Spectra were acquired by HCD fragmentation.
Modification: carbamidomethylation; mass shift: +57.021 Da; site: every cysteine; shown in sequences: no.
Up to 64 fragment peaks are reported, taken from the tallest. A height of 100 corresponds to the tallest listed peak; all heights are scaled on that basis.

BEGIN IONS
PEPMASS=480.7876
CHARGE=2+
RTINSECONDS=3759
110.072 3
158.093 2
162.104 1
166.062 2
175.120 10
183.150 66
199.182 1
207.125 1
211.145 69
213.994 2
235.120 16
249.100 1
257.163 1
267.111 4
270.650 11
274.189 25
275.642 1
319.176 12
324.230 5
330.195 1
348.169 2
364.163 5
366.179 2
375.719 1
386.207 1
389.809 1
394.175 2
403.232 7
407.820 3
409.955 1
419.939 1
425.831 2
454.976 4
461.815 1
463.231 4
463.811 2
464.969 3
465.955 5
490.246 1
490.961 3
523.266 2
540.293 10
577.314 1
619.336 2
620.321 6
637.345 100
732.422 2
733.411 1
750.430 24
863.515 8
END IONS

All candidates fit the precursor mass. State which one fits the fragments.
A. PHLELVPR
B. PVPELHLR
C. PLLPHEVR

The answer is PLLPHEVR, option C.

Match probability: 0.99
Matched peaks: 175.120 is y1, 274.189 is y2, 403.232 is y3, 540.293 is y4, 270.650 is y4(2+), 637.345 is y5, 319.176 is y5(2+), 750.430 is y6, 375.719 is y6(2+), 863.515 is y7, 211.145 is b2, 324.230 is b3, 158.093 is y1-NH3, 257.163 is y2-NH3, 386.207 is y3-NH3, 523.266 is y4-NH3, 619.336 is y5-H2O, 620.321 is y5-NH3, 732.422 is y6-H2O, 733.411 is y6-NH3, 183.150 is a2, 207.125 is int PH-CO, 235.120 is int PH, 249.100 is int HE-H2O, 267.111 is int HE, 348.169 is int HEV-H2O, 364.163 is int PHE, 366.179 is int HEV, 463.231 is int PHEV, 110.072 is H immonium